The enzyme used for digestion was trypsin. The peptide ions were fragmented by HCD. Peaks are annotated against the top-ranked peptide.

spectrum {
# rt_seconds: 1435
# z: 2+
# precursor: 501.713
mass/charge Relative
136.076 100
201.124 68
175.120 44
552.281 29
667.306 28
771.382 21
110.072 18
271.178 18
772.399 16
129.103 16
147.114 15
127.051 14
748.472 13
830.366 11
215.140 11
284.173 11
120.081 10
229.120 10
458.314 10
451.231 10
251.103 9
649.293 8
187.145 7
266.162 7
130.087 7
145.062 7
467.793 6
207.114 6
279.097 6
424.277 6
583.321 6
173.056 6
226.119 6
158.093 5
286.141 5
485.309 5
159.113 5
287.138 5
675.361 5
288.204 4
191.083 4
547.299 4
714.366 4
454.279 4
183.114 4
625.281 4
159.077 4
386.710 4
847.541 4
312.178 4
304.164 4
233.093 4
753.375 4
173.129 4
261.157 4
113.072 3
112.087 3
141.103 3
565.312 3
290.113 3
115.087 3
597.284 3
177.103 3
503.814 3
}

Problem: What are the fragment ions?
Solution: immonium R-NH3 at 112.087 | immonium F at 120.081 | immonium Y at 136.076 | a2 at 145.062 | y1-NH3 at 158.093 | b2 at 173.056 | y1 at 175.120 | y2-NH3 at 287.138 | y2 at 304.164 | y3 at 451.231 | y4 at 552.281 | y5-H2O at 649.293 | y5 at 667.306 | y6 at 830.366

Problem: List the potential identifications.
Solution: GDYDTFER
How sure: 0.99

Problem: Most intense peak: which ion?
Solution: Ion immonium Y is the peak at m/z 136.076: the immonium ion of tyrosine.